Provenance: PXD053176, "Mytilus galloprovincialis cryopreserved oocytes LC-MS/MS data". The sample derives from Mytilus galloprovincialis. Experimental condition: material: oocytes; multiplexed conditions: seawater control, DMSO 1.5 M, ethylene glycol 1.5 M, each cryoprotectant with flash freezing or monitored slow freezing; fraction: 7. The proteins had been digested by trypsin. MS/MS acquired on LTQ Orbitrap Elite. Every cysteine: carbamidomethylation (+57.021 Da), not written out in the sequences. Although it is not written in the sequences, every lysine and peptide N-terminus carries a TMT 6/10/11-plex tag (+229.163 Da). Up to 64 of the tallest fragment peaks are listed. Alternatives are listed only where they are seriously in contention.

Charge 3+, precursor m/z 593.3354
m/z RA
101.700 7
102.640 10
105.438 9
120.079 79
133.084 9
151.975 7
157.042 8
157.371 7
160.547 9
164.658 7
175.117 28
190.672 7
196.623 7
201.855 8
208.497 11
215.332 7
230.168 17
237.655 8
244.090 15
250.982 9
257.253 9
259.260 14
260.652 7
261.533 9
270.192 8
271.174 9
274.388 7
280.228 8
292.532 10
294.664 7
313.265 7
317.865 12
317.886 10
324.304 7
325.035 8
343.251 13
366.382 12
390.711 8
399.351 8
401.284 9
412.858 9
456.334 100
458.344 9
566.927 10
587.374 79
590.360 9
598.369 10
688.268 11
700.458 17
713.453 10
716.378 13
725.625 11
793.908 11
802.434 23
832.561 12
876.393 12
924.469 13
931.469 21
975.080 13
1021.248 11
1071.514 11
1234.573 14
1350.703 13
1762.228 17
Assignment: ILMIFEGTNEILR (confidence 99%)
Formula: C78[13C]4H137N18[15N]O22S
Matched intensity: 46%
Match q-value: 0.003
Observed mass: 1776.984 Da
Order not shown by the fragments: G7-E10
Assigned peaks:
175.117  y_1
401.284  y_3
802.434  y_7
931.469  y_8
343.251  b_1
456.334  b_2
587.374  b_3
700.458  b_4
270.192  y_2-H2O
271.174  y_2-NH3
244.090  NE internal
120.079  F immonium
230.168  intact tag